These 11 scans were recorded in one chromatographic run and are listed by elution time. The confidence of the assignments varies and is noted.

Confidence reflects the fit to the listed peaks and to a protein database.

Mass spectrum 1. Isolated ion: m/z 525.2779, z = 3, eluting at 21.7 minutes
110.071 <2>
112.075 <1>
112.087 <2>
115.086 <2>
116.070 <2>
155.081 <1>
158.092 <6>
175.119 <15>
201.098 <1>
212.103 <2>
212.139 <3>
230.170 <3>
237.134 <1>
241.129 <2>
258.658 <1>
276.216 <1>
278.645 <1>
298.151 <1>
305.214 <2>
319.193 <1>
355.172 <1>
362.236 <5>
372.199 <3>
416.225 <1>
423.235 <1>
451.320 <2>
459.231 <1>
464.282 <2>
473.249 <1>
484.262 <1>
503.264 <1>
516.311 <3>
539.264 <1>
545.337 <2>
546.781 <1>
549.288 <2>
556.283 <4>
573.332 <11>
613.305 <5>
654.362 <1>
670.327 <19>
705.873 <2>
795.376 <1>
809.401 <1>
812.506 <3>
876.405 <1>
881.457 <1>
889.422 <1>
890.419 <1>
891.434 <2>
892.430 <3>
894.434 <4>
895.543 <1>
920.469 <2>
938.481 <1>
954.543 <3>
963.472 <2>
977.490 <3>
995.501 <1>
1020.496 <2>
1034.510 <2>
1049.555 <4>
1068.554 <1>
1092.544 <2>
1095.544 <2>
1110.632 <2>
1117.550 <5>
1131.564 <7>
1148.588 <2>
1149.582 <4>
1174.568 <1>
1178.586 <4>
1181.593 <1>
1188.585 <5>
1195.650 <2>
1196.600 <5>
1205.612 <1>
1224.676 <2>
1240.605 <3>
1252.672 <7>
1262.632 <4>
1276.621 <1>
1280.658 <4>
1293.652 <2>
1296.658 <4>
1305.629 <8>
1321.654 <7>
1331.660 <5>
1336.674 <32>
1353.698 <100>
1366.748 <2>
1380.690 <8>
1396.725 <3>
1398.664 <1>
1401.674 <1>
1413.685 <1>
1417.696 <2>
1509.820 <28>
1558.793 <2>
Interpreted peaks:
mz,ion
175.119,y1 +R
362.236,b1 +[+304.2071]-G
516.311,b3 +PG
573.332,b4 +G
954.543,b8
1195.650,b11 +PSG
1252.672,b12 +G
158.092,y1-17
372.199,y4-64
459.231,y5-64
556.283,y6-64
613.305,y7-64
670.327,y8-64
1148.588,y13-64
545.337,a4
1224.676,a12
112.087,R-17 immonium
305.214,cleaved tag
Proposed peptide: [+304.2071]-GPGGPR[+14.0157]GGPSGGM[+15.9949]R (confidence 35%)
Neutral mass: 1572.812 Da

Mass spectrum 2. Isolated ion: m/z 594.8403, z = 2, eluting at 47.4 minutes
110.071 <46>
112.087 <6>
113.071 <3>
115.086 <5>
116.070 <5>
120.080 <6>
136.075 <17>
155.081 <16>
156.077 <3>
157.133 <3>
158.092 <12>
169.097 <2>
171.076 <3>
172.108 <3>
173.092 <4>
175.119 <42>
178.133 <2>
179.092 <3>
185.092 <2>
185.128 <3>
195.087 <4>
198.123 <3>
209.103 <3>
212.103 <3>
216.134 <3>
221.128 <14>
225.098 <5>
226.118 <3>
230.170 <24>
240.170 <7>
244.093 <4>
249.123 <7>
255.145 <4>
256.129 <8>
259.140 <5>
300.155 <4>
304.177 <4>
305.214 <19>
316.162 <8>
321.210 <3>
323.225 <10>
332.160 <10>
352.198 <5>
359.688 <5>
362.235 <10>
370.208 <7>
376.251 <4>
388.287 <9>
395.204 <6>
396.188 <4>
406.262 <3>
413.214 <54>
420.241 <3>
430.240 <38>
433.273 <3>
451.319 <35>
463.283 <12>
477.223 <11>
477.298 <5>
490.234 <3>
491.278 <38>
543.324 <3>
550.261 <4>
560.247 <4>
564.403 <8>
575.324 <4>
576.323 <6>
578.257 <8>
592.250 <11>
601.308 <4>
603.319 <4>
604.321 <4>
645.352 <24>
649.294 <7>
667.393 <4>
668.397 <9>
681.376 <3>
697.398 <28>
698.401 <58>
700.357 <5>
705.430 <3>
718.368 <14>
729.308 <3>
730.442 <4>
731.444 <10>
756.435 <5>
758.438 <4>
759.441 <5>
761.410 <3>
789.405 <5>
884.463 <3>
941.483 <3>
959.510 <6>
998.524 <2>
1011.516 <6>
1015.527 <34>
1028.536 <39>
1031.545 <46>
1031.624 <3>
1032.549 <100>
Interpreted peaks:
mz,ion
175.119,y1 +R
430.240,y4 +PGT
543.324,y5 +I
697.398,y7 +PG
362.235,b1 +[+304.2071]-G
491.278,b2 +E
645.352,b4 +PG
758.438,b5 +I
158.092,y1-17
259.140,y2-17
316.162,y3-17
413.214,y4-17
463.283,a2
730.442,a5
256.129,internal PGT
112.087,R-17 immonium
305.214,cleaved tag
698.401,y7 M+1
731.444,a5 M+1
759.441,b5 M+1
Proposed peptide: [+304.2071]-GEPGIPGTR at M+1 (confidence 98%)
Mods: a TMTpro tag on the N-terminus | Bond coverage: 5 of 8 | Neutral mass: 1187.666 Da (M+1 peak) | Stretches of unproven order: P3-G4, P6-T8

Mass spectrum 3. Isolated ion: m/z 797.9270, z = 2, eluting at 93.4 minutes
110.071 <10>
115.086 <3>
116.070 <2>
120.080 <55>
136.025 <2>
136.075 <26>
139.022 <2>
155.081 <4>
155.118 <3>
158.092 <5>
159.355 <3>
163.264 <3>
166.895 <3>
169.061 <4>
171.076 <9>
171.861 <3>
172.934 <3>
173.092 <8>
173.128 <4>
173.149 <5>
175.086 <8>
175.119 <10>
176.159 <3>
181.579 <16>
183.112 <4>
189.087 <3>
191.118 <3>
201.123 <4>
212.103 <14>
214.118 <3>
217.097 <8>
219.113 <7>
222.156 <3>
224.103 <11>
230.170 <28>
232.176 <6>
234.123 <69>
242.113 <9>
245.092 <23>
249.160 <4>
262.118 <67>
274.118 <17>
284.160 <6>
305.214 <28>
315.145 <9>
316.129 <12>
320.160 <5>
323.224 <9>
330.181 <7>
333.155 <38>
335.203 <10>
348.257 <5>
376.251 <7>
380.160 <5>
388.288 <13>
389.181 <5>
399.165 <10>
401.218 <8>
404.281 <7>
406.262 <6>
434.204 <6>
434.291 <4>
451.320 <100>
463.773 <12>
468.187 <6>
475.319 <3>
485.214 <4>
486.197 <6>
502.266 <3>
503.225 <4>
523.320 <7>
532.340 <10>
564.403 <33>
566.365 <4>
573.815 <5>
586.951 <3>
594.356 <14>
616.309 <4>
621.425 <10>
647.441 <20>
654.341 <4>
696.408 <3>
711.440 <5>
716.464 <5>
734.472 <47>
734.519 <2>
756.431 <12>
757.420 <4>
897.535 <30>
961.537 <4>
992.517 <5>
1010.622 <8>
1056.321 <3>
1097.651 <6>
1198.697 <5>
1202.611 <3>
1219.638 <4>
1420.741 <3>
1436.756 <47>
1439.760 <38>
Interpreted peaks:
mz,ion
451.320,y1 +K[+304.2071]
564.403,y2 +I
711.440,y3 +M[+15.9949]
961.537,y5 +YS
262.118,b2 +NF
333.155,b3 +A
434.204,b4 +T
434.291,y1-17
647.441,y3-64
734.472,y4-64
897.535,y5-64
1010.622,y6-64
1097.651,y7-64
1198.697,y8-64
245.092,b2-17
315.145,b3-18
316.129,b3-17
503.225,b5-18
616.309,b6-18
234.123,a2
320.160,internal FAT
120.080,F immonium
136.075,Y immonium
305.214,cleaved tag
Proposed peptide: NFATSLYSM[+15.9949]IK[+304.2071] (confidence 99%)
Mods: oxidation on M9 and a TMTpro tag on K11 | Bond coverage: 7 of 10 | Neutral mass: 1593.839 Da | Stretches of unproven order: N1-F2, S5-L6, Y7-S8

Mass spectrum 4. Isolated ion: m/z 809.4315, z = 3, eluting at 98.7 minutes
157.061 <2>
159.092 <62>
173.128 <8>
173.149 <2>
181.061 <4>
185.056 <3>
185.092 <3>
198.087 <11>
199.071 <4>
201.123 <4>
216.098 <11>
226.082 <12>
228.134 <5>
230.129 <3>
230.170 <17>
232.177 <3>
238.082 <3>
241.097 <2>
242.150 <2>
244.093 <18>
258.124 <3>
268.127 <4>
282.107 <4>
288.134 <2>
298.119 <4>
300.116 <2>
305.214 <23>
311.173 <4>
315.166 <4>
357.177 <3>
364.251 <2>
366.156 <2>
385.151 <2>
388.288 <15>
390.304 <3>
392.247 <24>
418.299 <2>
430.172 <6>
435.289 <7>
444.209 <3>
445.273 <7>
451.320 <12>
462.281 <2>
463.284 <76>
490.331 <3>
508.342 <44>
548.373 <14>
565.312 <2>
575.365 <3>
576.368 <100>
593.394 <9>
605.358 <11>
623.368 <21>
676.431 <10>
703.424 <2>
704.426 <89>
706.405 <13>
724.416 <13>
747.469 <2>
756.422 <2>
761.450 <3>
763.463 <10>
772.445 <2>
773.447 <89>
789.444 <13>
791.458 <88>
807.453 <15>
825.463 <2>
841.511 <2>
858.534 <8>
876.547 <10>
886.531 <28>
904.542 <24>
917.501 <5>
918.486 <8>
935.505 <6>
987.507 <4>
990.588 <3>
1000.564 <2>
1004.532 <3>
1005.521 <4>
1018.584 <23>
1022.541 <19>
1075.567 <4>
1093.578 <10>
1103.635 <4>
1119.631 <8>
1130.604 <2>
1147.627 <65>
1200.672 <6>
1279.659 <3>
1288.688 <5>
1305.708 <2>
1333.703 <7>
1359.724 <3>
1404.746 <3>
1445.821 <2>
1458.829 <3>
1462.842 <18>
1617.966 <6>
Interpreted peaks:
mz,ion
451.320,y1 +K[+304.2071]
508.342,y2 +G
623.368,y3 +D
724.416,y4 +T
807.453,y5 +T[-18.0106]
935.505,y6 +Q
1022.541,y7 +S
1093.578,y8 +A
1279.659,y9 +W
392.247,b1 +[+304.2071]-S
463.284,b2 +A
576.368,b3 +L
704.426,b4 +Q
791.458,b5 +S
904.542,b6 +I
1018.584,b7 +N
1147.627,b8 +E
1333.703,b9 +W
1404.746,b10 +A
490.331,y2-18
605.358,y3-18
706.405,y4-18
789.444,y5-18
917.501,y6-18
918.486,y6-17
1004.532,y7-18
1005.521,y7-17
1075.567,y8-18
445.273,b2-18
773.447,b5-18
886.531,b6-18
1130.604,b8-17
364.251,a1
435.289,a2
548.373,a3
676.431,a4
763.463,a5
876.547,a6
990.588,a7
1119.631,a8
1305.708,a9
173.128,internal SI-28
185.092,internal T[-18.0106]T
198.087,internal QS-18
201.123,internal SI
216.098,internal QS
226.082,internal NE-18
228.134,internal IN
230.129,internal WA-28
242.150,internal LQ
244.093,internal NE
258.124,internal WA
282.107,internal T[-18.0106]TD-18
300.116,internal T[-18.0106]TD
315.166,internal SIN
357.177,internal INE
430.172,internal NEW
444.209,internal SINE
159.092,W immonium
305.214,cleaved tag
Proposed peptide: [+304.2071]-SALQSINEWASQT[-18.0106]TDGK[+304.2071] (confidence 70%); or [+304.2071]-SALQSINEWASQTT[-18.0106]DGK[+304.2071] (confidence 20%)
The doubt is over which residue is modified.
Neutral mass: 2425.273 Da

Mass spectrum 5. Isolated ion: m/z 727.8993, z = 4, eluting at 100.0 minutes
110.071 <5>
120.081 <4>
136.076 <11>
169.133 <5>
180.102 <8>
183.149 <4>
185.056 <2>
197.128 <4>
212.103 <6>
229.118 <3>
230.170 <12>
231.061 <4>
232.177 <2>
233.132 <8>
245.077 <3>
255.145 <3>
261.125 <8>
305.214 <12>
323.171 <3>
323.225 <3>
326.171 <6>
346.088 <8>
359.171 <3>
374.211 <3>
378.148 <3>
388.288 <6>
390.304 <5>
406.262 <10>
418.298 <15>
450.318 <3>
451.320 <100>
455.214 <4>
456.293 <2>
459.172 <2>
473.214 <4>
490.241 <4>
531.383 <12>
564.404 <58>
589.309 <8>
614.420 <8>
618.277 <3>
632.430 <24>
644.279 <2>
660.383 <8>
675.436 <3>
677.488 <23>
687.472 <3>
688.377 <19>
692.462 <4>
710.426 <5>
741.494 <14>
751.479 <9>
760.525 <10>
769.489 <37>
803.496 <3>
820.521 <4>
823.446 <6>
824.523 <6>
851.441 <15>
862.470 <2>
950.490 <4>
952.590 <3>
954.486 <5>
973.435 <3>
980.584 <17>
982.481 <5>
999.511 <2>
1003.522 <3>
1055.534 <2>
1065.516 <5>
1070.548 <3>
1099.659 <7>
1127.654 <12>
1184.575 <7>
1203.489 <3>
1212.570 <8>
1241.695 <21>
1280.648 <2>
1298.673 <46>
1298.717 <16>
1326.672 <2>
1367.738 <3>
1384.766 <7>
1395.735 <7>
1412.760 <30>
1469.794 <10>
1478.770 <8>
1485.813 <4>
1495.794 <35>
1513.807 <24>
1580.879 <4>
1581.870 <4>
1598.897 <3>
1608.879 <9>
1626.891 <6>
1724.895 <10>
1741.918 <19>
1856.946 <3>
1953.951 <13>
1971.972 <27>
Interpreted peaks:
mz,ion
451.320,y1 +K[+304.2071]
564.404,y2 +I
677.488,y3 +L
824.523,y4 +M[+15.9949]
1070.548,y16^2
418.298,b1 +[+304.2071]-I
531.383,b2 +I
632.430,b3 +T
769.489,b4 +H
980.584,b6 +PN
1127.654,b7 +F
1241.695,b8 +N
1298.717,b9 +G
1412.760,b10 +N
1513.807,b11 +T
1626.891,b12 +L
1741.918,b13 +D
1856.946,b14 +N[+0.9840]
1971.972,b15 +D
760.525,y4-64
614.420,b3-18
751.479,b4-18
1395.735,b10-17
1495.794,b11-18
1608.879,b12-18
1724.895,b13-17
1953.951,b15-18
390.304,a1
741.494,a4
952.590,a6
1099.659,a7
1384.766,a10
1485.813,a11
1598.897,a12
212.103,internal PN
229.118,internal LD
231.061,internal DN[+0.9840]
233.132,internal IM[+15.9949]-28
261.125,internal IM[+15.9949]
346.088,internal DN[+0.9840]D
359.171,internal PNF
374.211,internal IM[+15.9949]L
459.172,internal LDN[+0.9840]D
473.214,internal PNFN
644.279,internal PNFNGN
110.071,H immonium
120.081,F immonium
305.214,cleaved tag
Proposed peptide: [+304.2071]-IITHPNFNGNTLDN[+0.9840]DIM[+15.9949]LIK[+304.2071] (confidence 95%)
Mods: a TMTpro tag on the N-terminus, deamidation on N14, oxidation on M17 and a TMTpro tag on K20 | Bond coverage: 18 of 19 | Neutral mass: 2907.568 Da | Stretches of unproven order: P5-N6

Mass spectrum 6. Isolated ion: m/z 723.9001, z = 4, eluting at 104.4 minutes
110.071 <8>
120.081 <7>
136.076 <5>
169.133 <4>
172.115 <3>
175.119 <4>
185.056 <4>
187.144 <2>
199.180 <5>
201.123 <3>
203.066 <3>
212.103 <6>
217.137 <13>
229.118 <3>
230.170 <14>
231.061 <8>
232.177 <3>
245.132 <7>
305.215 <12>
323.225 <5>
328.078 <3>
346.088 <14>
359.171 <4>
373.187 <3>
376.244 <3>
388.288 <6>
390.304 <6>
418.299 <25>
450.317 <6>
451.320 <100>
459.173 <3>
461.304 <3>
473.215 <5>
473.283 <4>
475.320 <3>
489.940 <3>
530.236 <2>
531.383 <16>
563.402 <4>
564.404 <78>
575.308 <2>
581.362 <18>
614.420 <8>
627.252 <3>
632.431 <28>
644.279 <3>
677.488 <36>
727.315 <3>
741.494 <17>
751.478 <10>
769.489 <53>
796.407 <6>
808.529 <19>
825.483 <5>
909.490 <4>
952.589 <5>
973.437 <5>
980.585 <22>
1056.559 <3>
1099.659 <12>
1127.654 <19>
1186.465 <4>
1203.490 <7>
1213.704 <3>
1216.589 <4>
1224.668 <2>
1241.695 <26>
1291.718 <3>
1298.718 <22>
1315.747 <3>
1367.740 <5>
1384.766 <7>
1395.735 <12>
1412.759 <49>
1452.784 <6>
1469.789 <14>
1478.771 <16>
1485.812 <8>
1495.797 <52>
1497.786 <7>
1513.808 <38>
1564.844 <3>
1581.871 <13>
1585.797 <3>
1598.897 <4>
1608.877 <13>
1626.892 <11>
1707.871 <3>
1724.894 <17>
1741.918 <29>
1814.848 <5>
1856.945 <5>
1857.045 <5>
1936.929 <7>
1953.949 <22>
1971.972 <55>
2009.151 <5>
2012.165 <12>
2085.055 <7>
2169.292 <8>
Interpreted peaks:
mz,ion
451.320,y1 +K[+304.2071]
564.404,y2 +I
677.488,y3 +L
808.529,y4 +M
418.299,b1 +[+304.2071]-I
531.383,b2 +I
632.431,b3 +T
769.489,b4 +H
980.585,b6 +PN
1127.654,b7 +F
1241.695,b8 +N
1298.718,b9 +G
1412.759,b10 +N
1513.808,b11 +T
1626.892,b12 +L
1741.918,b13 +D
1856.945,b14 +N[+0.9840]
1971.972,b15 +D
2085.055,b16 +I
614.420,b3-18
751.478,b4-18
376.244,b4-18^2
1224.668,b8-17
1395.735,b10-17
1495.797,b11-18
1608.877,b12-18
1724.894,b13-17
1953.949,b15-18
390.304,a1
741.494,a4
952.589,a6
1099.659,a7
1213.704,a8
1384.766,a10
1485.812,a11
1598.897,a12
201.123,internal LD-28
203.066,internal DN[+0.9840]-28
212.103,internal PN
217.137,internal IM-28
229.118,internal LD
231.061,internal DN[+0.9840]
245.132,internal IM
346.088,internal DN[+0.9840]D
359.171,internal PNF
459.173,internal LDN[+0.9840]D
473.215,internal PNFN
530.236,internal PNFNG
644.279,internal PNFNGN
110.071,H immonium
120.081,F immonium
305.215,cleaved tag
Proposed peptide: [+304.2071]-IITHPNFNGNTLDN[+0.9840]DIMLIK[+304.2071] (confidence 95%)
Mods: a TMTpro tag on the N-terminus, deamidation on N14 and a TMTpro tag on K20 | Bond coverage: 18 of 19 | Neutral mass: 2891.571 Da | Stretches of unproven order: P5-N6

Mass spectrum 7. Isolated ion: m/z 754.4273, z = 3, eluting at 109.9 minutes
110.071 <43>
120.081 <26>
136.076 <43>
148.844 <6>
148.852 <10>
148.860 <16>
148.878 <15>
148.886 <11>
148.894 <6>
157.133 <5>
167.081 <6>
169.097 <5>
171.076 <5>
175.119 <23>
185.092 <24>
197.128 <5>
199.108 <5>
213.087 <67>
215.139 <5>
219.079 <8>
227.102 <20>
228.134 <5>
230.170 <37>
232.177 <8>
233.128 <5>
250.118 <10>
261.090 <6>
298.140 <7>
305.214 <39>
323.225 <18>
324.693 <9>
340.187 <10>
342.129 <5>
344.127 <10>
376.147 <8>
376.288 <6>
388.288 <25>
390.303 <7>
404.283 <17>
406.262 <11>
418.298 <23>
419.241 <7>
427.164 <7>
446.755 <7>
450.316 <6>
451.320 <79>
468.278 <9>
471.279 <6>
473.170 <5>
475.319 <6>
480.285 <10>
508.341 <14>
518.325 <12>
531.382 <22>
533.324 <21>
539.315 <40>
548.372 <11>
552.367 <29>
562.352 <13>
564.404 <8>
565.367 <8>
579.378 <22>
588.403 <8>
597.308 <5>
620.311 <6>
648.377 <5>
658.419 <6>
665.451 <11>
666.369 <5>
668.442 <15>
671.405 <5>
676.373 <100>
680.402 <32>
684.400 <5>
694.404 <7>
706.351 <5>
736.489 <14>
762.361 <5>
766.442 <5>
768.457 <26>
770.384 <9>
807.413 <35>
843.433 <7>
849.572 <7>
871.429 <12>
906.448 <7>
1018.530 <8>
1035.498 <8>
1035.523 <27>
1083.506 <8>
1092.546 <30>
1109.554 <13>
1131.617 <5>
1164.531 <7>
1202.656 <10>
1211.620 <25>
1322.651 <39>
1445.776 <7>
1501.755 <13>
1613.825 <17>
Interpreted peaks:
mz,ion
451.320,y1 +K[+304.2071]
552.367,y2 +T
665.451,y3 +L
736.489,y4 +A
849.572,y5 +L
468.278,b1 +[+304.2071]-Y
539.315,b2 +A
676.373,b3 +H
807.413,b4 +M
1035.523,b6 +IN[+0.9840]
1092.546,b7 +G
620.311,b8^2 +F
706.351,b10^2 +TA
1322.651,b9-18
648.377,a3
110.071,H immonium
120.081,F immonium
136.076,Y immonium
305.214,cleaved tag
Proposed peptide: [+304.2071]-YAHMIN[+0.9840]GFTALALTK[+304.2071] at M+1 (confidence 90%)
Mods: a TMTpro tag on the N-terminus, deamidation on N6 and a TMTpro tag on K15 | Bond coverage: 12 of 14 | Neutral mass: 2260.260 Da (M+1 peak) | Stretches of unproven order: I5-N6, T9-A10

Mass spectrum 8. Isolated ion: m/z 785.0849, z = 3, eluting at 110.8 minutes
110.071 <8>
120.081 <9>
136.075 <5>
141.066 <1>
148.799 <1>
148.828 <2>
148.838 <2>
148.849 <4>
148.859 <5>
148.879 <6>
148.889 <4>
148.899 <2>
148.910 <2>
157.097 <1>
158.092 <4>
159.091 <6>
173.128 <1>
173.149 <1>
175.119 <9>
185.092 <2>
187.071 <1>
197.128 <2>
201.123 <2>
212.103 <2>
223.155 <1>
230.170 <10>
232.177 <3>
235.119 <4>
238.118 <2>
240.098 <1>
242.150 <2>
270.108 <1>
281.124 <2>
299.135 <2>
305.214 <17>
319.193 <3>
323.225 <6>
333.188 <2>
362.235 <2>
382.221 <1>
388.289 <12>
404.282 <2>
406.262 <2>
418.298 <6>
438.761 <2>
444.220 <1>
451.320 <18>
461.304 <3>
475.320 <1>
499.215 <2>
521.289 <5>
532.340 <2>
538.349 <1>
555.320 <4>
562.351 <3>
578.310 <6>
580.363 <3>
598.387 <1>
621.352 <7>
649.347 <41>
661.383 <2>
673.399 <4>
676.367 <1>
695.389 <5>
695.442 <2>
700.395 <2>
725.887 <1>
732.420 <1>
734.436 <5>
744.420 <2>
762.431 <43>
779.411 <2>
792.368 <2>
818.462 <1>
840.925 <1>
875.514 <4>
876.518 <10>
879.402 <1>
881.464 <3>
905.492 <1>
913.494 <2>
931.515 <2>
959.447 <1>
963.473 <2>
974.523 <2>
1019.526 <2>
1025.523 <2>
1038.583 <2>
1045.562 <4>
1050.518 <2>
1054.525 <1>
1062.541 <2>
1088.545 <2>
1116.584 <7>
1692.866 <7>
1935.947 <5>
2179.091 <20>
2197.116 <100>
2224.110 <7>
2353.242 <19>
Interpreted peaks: none
Proposed peptide: no confident match
Neutral mass: 2352.233 Da

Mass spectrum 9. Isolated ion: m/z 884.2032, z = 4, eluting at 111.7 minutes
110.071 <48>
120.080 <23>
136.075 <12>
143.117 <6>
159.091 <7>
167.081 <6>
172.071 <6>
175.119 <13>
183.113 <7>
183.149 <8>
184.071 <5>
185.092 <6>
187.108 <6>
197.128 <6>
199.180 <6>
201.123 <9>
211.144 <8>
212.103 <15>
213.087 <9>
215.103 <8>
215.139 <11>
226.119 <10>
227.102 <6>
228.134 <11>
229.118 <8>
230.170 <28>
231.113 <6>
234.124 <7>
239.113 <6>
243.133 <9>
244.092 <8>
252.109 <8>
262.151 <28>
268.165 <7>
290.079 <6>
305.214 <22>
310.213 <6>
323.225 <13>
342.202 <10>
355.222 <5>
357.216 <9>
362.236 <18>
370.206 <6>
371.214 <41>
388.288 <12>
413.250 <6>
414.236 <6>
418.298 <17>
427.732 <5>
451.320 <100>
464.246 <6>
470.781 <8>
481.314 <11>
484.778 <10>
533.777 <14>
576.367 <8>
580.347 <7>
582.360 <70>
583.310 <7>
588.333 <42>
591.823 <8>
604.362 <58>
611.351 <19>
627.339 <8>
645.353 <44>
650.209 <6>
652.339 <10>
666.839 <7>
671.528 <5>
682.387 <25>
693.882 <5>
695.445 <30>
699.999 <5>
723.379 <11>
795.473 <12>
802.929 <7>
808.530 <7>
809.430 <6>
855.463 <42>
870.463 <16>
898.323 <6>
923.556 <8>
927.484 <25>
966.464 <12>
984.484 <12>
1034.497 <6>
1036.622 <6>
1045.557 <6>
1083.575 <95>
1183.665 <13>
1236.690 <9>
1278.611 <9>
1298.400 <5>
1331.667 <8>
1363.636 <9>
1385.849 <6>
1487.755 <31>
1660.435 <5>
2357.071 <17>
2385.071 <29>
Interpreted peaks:
mz,ion
451.320,y1 +K[+304.2071]
582.360,y2 +M
695.445,y3 +I
808.530,y4 +I
923.556,y5 +D
362.236,b1 +[+304.2071]-G
588.333,b3 +PE
645.353,b4 +G
870.463,b6 +PQ
927.484,b7 +G
1331.667,b11
1487.755,b13 +VG
2385.071,b21
1363.636,b24^2 +ILD
627.339,b4-18
2357.071,a21
342.202,internal ILD
110.071,H immonium
305.214,cleaved tag
Proposed peptide: [+304.2071]-GPEGPQGPP[+15.9949]GHVGPP[+15.9949]GPDEC[+57.0215]EILDIIMK[+304.2071] (confidence 60%)
Neutral mass: 3532.784 Da

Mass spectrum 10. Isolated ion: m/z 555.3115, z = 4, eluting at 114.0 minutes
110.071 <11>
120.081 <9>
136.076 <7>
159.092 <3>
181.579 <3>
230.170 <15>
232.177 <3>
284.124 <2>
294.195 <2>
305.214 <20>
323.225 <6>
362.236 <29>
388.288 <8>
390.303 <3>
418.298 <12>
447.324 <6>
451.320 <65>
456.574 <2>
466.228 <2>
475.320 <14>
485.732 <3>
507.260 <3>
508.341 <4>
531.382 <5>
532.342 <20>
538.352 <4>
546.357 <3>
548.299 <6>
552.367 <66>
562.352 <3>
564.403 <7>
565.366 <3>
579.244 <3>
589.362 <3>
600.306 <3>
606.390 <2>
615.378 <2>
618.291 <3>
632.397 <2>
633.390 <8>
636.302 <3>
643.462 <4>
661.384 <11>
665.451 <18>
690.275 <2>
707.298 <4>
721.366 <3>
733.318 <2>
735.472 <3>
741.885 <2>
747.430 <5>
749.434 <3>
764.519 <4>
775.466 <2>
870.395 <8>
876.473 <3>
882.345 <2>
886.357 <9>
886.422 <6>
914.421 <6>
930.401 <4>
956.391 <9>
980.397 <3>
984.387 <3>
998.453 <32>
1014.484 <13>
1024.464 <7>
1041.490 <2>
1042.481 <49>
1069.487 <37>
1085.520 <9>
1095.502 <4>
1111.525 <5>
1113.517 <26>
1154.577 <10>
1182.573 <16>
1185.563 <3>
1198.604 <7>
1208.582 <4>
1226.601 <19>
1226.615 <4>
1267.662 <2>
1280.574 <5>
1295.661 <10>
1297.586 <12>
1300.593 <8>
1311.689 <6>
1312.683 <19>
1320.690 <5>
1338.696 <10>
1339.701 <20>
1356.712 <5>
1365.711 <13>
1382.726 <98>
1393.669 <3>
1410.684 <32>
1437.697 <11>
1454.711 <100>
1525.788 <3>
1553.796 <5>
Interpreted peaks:
mz,ion
451.320,y1 +K[+304.2071]
552.367,y2 +T
665.451,y3 +L
764.519,y4 +V
362.236,b1 +[+304.2071]-G
475.320,b2 +I
532.342,b3 +G
633.390,b4 +T
747.430,b5 +N
914.421,b6 +E[+37.9469]
1042.481,b7 +Q
1113.517,b8 +A
1226.601,b9 +I
1454.711,b11 +ID
615.378,b4-18
1024.464,b7-18
1095.502,b8-18
1208.582,b9-18
1437.697,b11-17
447.324,a2
886.422,a6
1014.484,a7
1085.520,a8
1198.604,a9
305.214,cleaved tag
Proposed peptide: [+304.2071]-GIGTNEQAIIDVLTK[+304.2071], carrying a calcium ion in place of two protons (+37.947 Da) at an undetermined site (confidence 90%)
Neutral mass: 2217.217 Da

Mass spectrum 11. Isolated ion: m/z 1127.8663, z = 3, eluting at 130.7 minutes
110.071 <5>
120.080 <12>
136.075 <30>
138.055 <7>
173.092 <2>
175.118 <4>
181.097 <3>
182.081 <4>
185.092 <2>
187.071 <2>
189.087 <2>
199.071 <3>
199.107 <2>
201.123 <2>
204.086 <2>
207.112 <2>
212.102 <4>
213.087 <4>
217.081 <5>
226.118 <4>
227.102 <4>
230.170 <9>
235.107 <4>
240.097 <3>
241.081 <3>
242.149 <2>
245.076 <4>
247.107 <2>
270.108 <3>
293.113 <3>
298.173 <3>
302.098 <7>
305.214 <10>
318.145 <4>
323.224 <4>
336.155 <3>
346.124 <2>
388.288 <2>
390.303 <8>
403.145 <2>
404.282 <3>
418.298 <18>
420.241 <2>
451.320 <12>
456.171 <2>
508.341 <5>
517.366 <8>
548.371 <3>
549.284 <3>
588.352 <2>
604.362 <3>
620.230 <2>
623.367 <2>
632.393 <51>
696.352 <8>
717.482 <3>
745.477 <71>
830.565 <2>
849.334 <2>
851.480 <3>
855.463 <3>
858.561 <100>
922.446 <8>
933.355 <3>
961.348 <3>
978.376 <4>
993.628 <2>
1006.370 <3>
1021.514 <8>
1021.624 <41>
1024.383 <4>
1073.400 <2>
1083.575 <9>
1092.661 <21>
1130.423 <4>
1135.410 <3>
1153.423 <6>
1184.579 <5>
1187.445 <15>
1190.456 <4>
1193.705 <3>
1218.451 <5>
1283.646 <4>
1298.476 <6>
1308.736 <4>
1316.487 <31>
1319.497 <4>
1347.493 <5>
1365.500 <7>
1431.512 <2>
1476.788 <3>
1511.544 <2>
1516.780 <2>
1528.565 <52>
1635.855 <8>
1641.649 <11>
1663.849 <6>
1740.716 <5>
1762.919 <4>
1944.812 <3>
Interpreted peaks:
mz,ion
182.081,y1 +Y
1073.400,y8
1130.423,y9 +G
1187.445,y10 +G
1316.487,y11 +E
1431.512,y12 +D
1528.565,y13 +P
1641.649,y14 +I
1740.716,y15 +V
1944.812,y17 +GF
418.298,b1 +[+304.2071]-I
517.366,b2 +V
632.393,b3 +D
745.477,b4 +I
858.561,b5 +L
1021.624,b6 +Y
1092.661,b7 +A
1193.705,b8 +T
1308.736,b9 +D
293.113,y2-18
1298.476,y11-18
1511.544,y13-17
1476.788,b11-18
390.303,a1
717.482,a4
830.565,a5
993.628,a6
173.092,internal AT
185.092,internal PD-28
187.071,internal EG
189.087,internal TD-28
199.071,internal TD-18
207.112,internal YA-28
212.102,internal GGP
213.087,internal PD
217.081,internal TD
226.118,internal PQ
235.107,internal YA
245.076,internal DE
302.098,internal DEG
318.145,internal YAT-18
336.155,internal YAT
346.124,internal TDE
403.145,internal TDEG
456.171,internal PDEGG
120.080,F immonium
136.075,Y immonium
305.214,cleaved tag
Proposed peptide: [+304.2071]-IVDILYATDEGFVIPDEGGPQEEQEEY + a sodium ion in place of a proton (+21.982 Da) (site open) (confidence 90%)
Neutral mass: 3380.577 Da

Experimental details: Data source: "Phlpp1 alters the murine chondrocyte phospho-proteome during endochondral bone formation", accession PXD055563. The sample was obtained from Mus musculus. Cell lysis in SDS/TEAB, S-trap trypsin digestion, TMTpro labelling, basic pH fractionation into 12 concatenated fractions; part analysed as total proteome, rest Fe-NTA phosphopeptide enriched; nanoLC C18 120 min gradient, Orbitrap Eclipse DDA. Sample details: material: chondrocytes; extract: total protein (unenriched); fraction: 08. The digesting enzyme was trypsin.